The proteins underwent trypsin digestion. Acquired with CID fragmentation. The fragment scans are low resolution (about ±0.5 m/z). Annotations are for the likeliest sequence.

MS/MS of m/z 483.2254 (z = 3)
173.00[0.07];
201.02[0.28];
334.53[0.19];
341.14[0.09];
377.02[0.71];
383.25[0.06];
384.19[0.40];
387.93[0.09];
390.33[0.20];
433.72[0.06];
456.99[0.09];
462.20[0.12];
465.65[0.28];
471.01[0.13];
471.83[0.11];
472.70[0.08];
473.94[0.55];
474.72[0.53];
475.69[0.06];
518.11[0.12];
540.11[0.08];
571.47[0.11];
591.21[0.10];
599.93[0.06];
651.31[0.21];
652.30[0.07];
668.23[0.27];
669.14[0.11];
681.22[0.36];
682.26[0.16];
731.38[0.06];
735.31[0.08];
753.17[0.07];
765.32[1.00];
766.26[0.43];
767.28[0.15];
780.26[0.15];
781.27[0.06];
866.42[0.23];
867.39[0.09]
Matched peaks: 518.11 = y4; 681.22 = y5; 341.14 = y5^2; 780.26 = y6; 540.11 = b5; 668.23 = b6; 334.53 = b6^2; 384.19 = b7^2; 465.65 = b8^2; 651.31 = b11^2; 669.14 = b6 iso1; 682.26 = y5 iso1; 781.27 = y6 iso1
Peptide call: HIDCAQVYQNEK
Confidence in the match: probable, 90%
Alternative assignments: HIDC[+57.0215]AAVYQNEK [unlikely, 5%]
Calculated monoisotopic mass: 1446.6562 Da
Precursor error: -1.2 ppm
Share of listed intensity explained: 31%
Bond coverage: 5 of 11
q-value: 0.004
Measured neutral mass: 1446.654 Da